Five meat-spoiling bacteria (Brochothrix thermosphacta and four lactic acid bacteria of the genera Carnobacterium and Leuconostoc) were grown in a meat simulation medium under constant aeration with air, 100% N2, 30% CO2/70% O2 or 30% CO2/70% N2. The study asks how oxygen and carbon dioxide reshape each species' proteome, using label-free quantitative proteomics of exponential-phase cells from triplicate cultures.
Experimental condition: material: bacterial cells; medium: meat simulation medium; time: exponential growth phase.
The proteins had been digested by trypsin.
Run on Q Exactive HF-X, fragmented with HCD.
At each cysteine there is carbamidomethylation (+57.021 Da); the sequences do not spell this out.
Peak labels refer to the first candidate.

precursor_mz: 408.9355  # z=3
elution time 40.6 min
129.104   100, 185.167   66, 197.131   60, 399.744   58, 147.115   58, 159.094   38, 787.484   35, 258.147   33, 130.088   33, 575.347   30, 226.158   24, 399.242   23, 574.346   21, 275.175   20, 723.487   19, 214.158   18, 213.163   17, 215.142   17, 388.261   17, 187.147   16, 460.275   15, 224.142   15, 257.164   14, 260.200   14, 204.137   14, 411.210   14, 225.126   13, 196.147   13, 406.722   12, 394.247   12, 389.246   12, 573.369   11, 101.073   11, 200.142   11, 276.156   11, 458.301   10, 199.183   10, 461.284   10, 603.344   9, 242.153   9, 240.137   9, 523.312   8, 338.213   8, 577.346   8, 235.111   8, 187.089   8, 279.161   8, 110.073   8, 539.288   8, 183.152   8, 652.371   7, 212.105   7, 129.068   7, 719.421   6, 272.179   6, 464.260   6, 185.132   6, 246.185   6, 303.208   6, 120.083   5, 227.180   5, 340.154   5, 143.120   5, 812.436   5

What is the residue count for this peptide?
Peptide length = 11 residues.

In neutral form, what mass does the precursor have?
1223.785 Da, found by subtracting 1.00728 from the m/z and multiplying the difference by 3.

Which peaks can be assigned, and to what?
- y1-H2O, 129.10
- y1-NH3, 130.09
- y1, 147.12
- a2, 185.17
- b2, 213.16
- y2, 246.19
- y7++, 394.25
- y4, 464.26
- y5, 577.35
- y7-CH4SO, 723.49
- y7, 787.48

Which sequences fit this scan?
VIPKPIIAM(ox)VK, probability 99%

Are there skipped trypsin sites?
There are none.

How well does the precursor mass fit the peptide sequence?
The calculated m/z is 408.9298, so the error is +14.0 ppm.

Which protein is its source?
1,4-dihydroxy-2-naphthoyl-CoA synthase (menB, A0AAW9K414, Carnobacterium maltaromaticum), residues 105 to 115.